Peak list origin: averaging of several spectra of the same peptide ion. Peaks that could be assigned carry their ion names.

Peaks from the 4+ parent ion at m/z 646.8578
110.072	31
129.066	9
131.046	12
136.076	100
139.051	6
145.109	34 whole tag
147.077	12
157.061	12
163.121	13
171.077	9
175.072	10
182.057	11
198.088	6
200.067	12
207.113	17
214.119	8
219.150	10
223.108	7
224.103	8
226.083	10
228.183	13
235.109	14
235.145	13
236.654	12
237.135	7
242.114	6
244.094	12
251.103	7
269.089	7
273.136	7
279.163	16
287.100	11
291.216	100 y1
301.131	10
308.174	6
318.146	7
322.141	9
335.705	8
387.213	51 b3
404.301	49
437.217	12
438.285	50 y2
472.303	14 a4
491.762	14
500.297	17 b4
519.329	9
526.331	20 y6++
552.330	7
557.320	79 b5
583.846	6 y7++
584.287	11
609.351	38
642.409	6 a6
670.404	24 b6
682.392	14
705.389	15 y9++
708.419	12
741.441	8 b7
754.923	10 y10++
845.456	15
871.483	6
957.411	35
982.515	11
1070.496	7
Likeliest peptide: (itraq4)-AGNIGIATSFVNEDNK(itraq4)NIFK(itraq4)
Match confidence: confident, 99%
Also possible: n/a
Mods: an iTRAQ 4-plex tag on the N-terminus, an iTRAQ 4-plex tag on K16 and an iTRAQ 4-plex tag on K20
Molecular formula: C107[13C]9H186N29[15N]3O34
Matched intensity: 38%
Order not fixed by the main ion series: A1-N3, T8-F10, N12-E13, N15-I18

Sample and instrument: The biological material was derived from Plasmodium falciparum. Dissociation method: HCD.